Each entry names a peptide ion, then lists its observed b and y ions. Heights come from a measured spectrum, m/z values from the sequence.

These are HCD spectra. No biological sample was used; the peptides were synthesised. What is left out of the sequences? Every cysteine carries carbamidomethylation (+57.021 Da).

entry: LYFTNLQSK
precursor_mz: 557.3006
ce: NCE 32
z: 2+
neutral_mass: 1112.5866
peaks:
Peak: 147.1128, Intensity: 20 y1
Peak: 234.1448, Intensity: 90 y2
Peak: 277.1547, Intensity: 330 b2
Peak: 362.2034, Intensity: 140 y3
Peak: 419.2269, Intensity: 10 y7(2+)
Peak: 424.2231, Intensity: 10 b3
Peak: 475.2875, Intensity: 120 y4
Peak: 589.3304, Intensity: 180 y5
Peak: 639.3137, Intensity: 20 b5
Peak: 690.3781, Intensity: 410 y6
Peak: 837.4465, Intensity: 999 y7
Peak: 1000.5098, Intensity: 200 y8

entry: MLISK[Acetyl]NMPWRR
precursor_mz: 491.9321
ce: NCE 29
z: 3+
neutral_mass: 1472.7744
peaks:
Peak: 175.1190, Intensity: 30 y1
Peak: 245.1318, Intensity: 90 b2
Peak: 430.2214, Intensity: 10 y6(2+)
Peak: 515.2742, Intensity: 30 y7(2+)
Peak: 558.7902, Intensity: 380 y8(2+)
Peak: 614.3521, Intensity: 10 y4
Peak: 615.3322, Intensity: 999 y9(2+)
Peak: 671.8743, Intensity: 390 y10(2+)

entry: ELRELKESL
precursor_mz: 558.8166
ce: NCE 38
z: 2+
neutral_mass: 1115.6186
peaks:
Peak: 132.1019, Intensity: 689 y1
Peak: 219.1339, Intensity: 699 y2
Peak: 243.1339, Intensity: 190 b2
Peak: 385.2320, Intensity: 100 b6(2+)
Peak: 399.2350, Intensity: 330 b3
Peak: 449.7533, Intensity: 589 b7(2+)
Peak: 476.2715, Intensity: 130 y4
Peak: 493.2693, Intensity: 200 b8(2+)
Peak: 528.2776, Intensity: 539 b4
Peak: 589.3555, Intensity: 110 y5
Peak: 641.3617, Intensity: 729 b5
Peak: 769.4567, Intensity: 999 b6
Peak: 874.4993, Intensity: 80 y7
Peak: 898.4993, Intensity: 230 b7
Peak: 985.5313, Intensity: 70 b8

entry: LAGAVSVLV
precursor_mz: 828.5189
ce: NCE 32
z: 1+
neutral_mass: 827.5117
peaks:
Peak: 185.1284, Intensity: 100 b2
Peak: 231.1703, Intensity: 240 y2
Peak: 242.1499, Intensity: 420 b3
Peak: 313.1870, Intensity: 999 b4
Peak: 412.2554, Intensity: 539 b5
Peak: 417.2708, Intensity: 20 y4
Peak: 499.2875, Intensity: 500 b6
Peak: 516.3392, Intensity: 20 y5
Peak: 598.3559, Intensity: 280 b7
Peak: 711.4399, Intensity: 80 b8

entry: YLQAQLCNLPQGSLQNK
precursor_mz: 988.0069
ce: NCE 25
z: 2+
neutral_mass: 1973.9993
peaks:
Peak: 147.1128, Intensity: 30 y1
Peak: 261.1557, Intensity: 130 y2
Peak: 277.1547, Intensity: 90 b2
Peak: 389.2143, Intensity: 90 y3
Peak: 405.2133, Intensity: 210 b3
Peak: 476.2504, Intensity: 130 b4
Peak: 502.2984, Intensity: 60 y4
Peak: 589.3304, Intensity: 60 y5
Peak: 604.3090, Intensity: 130 b5
Peak: 646.3519, Intensity: 170 y6
Peak: 717.3930, Intensity: 140 b6
Peak: 774.4105, Intensity: 30 y7
Peak: 785.9039, Intensity: 20 y14(2+)
Peak: 849.9332, Intensity: 110 y15(2+)
Peak: 871.4632, Intensity: 999 y8
Peak: 877.4236, Intensity: 40 b7
Peak: 984.5472, Intensity: 160 y9
Peak: 991.4666, Intensity: 60 b8
Peak: 1098.5902, Intensity: 150 y10
Peak: 1104.5507, Intensity: 340 b9
Peak: 1258.6208, Intensity: 300 y11
Peak: 1329.6620, Intensity: 20 b11
Peak: 1371.7050, Intensity: 230 y12
Peak: 1386.6835, Intensity: 10 b12
Peak: 1473.7155, Intensity: 20 b13
Peak: 1499.7634, Intensity: 130 y13
Peak: 1570.8007, Intensity: 140 y14
Peak: 1586.7996, Intensity: 10 b14

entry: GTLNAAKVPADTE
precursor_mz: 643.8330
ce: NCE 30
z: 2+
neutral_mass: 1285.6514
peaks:
Peak: 148.0604, Intensity: 460 y1
Peak: 159.0764, Intensity: 100 b2
Peak: 249.1081, Intensity: 509 y2
Peak: 386.2034, Intensity: 70 b4
Peak: 457.2405, Intensity: 110 b5
Peak: 528.2776, Intensity: 100 b6
Peak: 532.2249, Intensity: 999 y5
Peak: 570.3064, Intensity: 80 b12(2+)
Peak: 631.2933, Intensity: 160 y6
Peak: 656.3726, Intensity: 70 b7
Peak: 755.4410, Intensity: 569 b8
Peak: 759.3883, Intensity: 170 y7
Peak: 830.4254, Intensity: 310 y8
Peak: 901.4625, Intensity: 120 y9
Peak: 923.5309, Intensity: 90 b10
Peak: 1015.5055, Intensity: 250 y10
Peak: 1038.5579, Intensity: 150 b11

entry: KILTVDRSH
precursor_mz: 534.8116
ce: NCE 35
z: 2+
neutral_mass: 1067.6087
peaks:
Peak: 156.0768, Intensity: 999 y1
Peak: 242.1863, Intensity: 128 b2
Peak: 243.1088, Intensity: 128 y2
Peak: 355.2704, Intensity: 90 b3
Peak: 357.6801, Intensity: 13 y6(2+)
Peak: 399.2099, Intensity: 90 y3
Peak: 414.2221, Intensity: 51 y7(2+)
Peak: 456.3181, Intensity: 13 b4
Peak: 514.2368, Intensity: 64 y4
Peak: 613.3052, Intensity: 128 y5
Peak: 714.3529, Intensity: 307 y6
Peak: 827.4370, Intensity: 602 y7
Peak: 940.5211, Intensity: 179 y8

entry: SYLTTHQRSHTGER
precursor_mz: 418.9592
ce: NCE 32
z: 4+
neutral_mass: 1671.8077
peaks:
Peak: 175.1190, Intensity: 157 y1
Peak: 251.1026, Intensity: 196 b2
Peak: 361.1830, Intensity: 98 y3
Peak: 364.1867, Intensity: 78 b3
Peak: 369.8516, Intensity: 411 y9(3+)
Peak: 403.5341, Intensity: 274 y10(3+)
Peak: 421.7150, Intensity: 98 y7(2+)
Peak: 437.2167, Intensity: 450 y11(3+)
Peak: 462.2307, Intensity: 176 y4
Peak: 474.9114, Intensity: 392 y12(3+)
Peak: 485.7443, Intensity: 568 y8(2+)
Peak: 529.2659, Intensity: 39 y13(3+)
Peak: 554.2737, Intensity: 705 y9(2+)
Peak: 599.2896, Intensity: 59 y5
Peak: 604.7976, Intensity: 901 y10(2+)
Peak: 655.3214, Intensity: 999 y11(2+)
Peak: 686.3217, Intensity: 59 y6
Peak: 711.8635, Intensity: 78 y12(2+)

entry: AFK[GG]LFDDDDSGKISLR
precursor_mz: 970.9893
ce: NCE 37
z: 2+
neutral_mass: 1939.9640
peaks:
Peak: 175.1190, Intensity: 360 y1
Peak: 219.1128, Intensity: 100 b2
Peak: 288.2030, Intensity: 130 y2
Peak: 375.2350, Intensity: 320 y3
Peak: 461.2507, Intensity: 949 b3
Peak: 488.3191, Intensity: 210 y4
Peak: 553.2778, Intensity: 30 y10(2+)
Peak: 574.3348, Intensity: 170 b4
Peak: 616.4141, Intensity: 80 y5
Peak: 673.4355, Intensity: 170 y6
Peak: 684.3255, Intensity: 60 y12(2+)
Peak: 721.4032, Intensity: 40 b5
Peak: 760.4676, Intensity: 999 y7
Peak: 861.9365, Intensity: 30 y14(2+)
Peak: 875.4945, Intensity: 529 y8
Peak: 990.5214, Intensity: 470 y9
Peak: 1105.5483, Intensity: 509 y10
Peak: 1220.5753, Intensity: 609 y11
Peak: 1367.6438, Intensity: 869 y12
Peak: 1480.7278, Intensity: 559 y13
Peak: 1722.8657, Intensity: 30 y14

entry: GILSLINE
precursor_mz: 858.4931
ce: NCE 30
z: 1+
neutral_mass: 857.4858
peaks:
Peak: 148.0604, Intensity: 250 y1
Peak: 171.1128, Intensity: 204 b2
Peak: 262.1034, Intensity: 431 y2
Peak: 284.1969, Intensity: 613 b3
Peak: 371.2289, Intensity: 999 b4
Peak: 375.1874, Intensity: 250 y3
Peak: 484.3130, Intensity: 749 b5
Peak: 597.3970, Intensity: 114 b6

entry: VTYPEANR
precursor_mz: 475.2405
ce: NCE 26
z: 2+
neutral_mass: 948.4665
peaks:
Peak: 175.1190, Intensity: 10 y1
Peak: 201.1234, Intensity: 170 b2
Peak: 293.6508, Intensity: 380 y5(2+)
Peak: 360.1990, Intensity: 50 y3
Peak: 375.1825, Intensity: 380 y6(2+)
Peak: 489.2416, Intensity: 70 y4
Peak: 586.2944, Intensity: 999 y5
Peak: 749.3577, Intensity: 390 y6
Peak: 850.4053, Intensity: 120 y7

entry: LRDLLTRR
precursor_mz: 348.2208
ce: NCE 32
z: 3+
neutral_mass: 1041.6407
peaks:
Peak: 175.1190, Intensity: 559 y1
Peak: 216.6375, Intensity: 30 y3(2+)
Peak: 270.1924, Intensity: 100 b2
Peak: 273.1795, Intensity: 50 y4(2+)
Peak: 329.7216, Intensity: 440 y5(2+)
Peak: 331.2201, Intensity: 20 y2
Peak: 385.2194, Intensity: 999 b3
Peak: 387.2350, Intensity: 110 y6(2+)
Peak: 432.2677, Intensity: 70 y3
Peak: 434.7718, Intensity: 30 b7(2+)
Peak: 498.3035, Intensity: 280 b4
Peak: 545.3518, Intensity: 30 y4
Peak: 611.3875, Intensity: 50 b5
Peak: 712.4352, Intensity: 30 b6

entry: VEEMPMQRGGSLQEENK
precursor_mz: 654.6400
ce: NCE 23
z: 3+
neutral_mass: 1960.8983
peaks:
Peak: 229.1183, Intensity: 380 b2
Peak: 261.1557, Intensity: 10 y2
Peak: 358.1609, Intensity: 250 b3
Peak: 489.2014, Intensity: 90 b4
Peak: 559.2834, Intensity: 20 y10(2+)
Peak: 623.3127, Intensity: 20 y11(2+)
Peak: 647.2995, Intensity: 10 y5
Peak: 688.8330, Intensity: 20 y12(2+)
Peak: 737.3594, Intensity: 929 y13(2+)
Peak: 802.8796, Intensity: 290 y14(2+)
Peak: 851.3822, Intensity: 10 b15(2+)
Peak: 867.4009, Intensity: 999 y15(2+)
Peak: 931.9222, Intensity: 210 y16(2+)

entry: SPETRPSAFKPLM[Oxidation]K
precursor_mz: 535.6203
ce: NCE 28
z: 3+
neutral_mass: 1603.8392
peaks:
Peak: 147.1128, Intensity: 137 y1
Peak: 185.0921, Intensity: 255 b2
Peak: 252.6461, Intensity: 20 y4(2+)
Peak: 286.1454, Intensity: 59 b5(2+)
Peak: 294.1482, Intensity: 39 y2
Peak: 314.1347, Intensity: 59 b3
Peak: 316.6936, Intensity: 20 y5(2+)
Peak: 390.2278, Intensity: 39 y6(2+)
Peak: 413.7063, Intensity: 39 b8(2+)
Peak: 487.2405, Intensity: 39 b9(2+)
Peak: 504.2850, Intensity: 353 y4
Peak: 517.7888, Intensity: 39 y9(2+)
Peak: 551.2880, Intensity: 78 b10(2+)
Peak: 571.2834, Intensity: 59 b5
Peak: 595.8394, Intensity: 39 y10(2+)
Peak: 632.3800, Intensity: 39 y5
Peak: 646.3632, Intensity: 372 y11(2+)
Peak: 656.3564, Intensity: 20 b12(2+)
Peak: 710.8845, Intensity: 999 y12(2+)
Peak: 729.8741, Intensity: 59 b13(2+)
Peak: 759.4109, Intensity: 235 y13(2+)
Peak: 779.4484, Intensity: 20 y6
Peak: 826.4053, Intensity: 59 b8
Peak: 973.4738, Intensity: 118 b9